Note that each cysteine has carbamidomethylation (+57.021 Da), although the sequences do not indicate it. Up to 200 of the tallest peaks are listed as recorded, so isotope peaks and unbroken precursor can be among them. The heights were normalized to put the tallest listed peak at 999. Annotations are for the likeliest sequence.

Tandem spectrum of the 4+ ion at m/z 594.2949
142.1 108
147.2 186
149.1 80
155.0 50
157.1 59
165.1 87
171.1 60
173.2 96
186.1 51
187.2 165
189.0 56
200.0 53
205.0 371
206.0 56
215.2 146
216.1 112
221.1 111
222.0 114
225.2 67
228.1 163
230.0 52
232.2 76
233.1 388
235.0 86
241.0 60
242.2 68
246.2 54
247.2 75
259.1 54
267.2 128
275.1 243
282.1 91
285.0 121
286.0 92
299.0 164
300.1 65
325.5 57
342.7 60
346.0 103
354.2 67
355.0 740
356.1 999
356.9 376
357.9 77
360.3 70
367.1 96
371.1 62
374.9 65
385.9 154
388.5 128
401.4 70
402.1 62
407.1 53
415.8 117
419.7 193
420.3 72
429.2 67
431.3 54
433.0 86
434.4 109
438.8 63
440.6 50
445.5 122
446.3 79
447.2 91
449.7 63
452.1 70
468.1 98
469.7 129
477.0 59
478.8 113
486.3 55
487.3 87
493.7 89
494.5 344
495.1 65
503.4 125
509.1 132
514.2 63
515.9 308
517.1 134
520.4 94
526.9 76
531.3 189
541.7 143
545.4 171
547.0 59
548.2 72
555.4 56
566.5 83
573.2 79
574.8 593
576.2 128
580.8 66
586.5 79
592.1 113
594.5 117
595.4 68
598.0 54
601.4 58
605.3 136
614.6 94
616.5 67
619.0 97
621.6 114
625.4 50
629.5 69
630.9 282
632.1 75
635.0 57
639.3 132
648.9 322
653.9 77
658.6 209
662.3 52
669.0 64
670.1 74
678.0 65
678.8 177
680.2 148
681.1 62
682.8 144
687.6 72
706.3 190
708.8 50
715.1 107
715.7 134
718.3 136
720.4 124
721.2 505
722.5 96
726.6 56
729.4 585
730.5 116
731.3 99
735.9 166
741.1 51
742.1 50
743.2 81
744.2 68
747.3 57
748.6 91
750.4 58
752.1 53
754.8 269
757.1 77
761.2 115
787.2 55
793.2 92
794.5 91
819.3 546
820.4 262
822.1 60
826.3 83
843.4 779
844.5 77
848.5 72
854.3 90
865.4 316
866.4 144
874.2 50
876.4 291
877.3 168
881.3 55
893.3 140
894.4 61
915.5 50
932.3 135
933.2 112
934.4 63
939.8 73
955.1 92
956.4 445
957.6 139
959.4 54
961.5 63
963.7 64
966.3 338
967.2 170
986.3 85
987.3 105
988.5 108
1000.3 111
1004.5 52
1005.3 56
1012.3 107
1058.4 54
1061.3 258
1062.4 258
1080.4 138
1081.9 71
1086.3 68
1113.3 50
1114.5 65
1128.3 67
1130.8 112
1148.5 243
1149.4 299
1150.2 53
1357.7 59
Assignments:
- 147.2: y1
- 215.2: b2
- 275.1: y2
- 574.8: y10²⁺
- 761.2: y6
- 819.3: b7
- 820.4: b7 isotope
- 865.4: b15²⁺
- 876.4: y7
- 877.3: y7 isotope
- 932.3: b8
- 1004.5: y8
- 1061.3: y9
- 1080.4: y18²⁺
- 1148.5: y10
Leading candidate: ITFDRADIFFSGQDDEEIKK
Match probability: 0.99
Mods: none; Matched intensity: 14%; Taxon: Filifactor alocis; Measured neutral mass: 2373.150 Da

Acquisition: The biological source of the sample is Filifactor alocis. Conditions of this sample: material: cells; medium: fastidious anaerobe agar; time: 3 days; extract: tryptic digest (PreOmics iST). The proteins had been digested by trypsin. The instrument in this experiment was Orbitrap Fusion; ions were fragmented by HCD. Expect fragment mass errors of up to 0.5 m/z.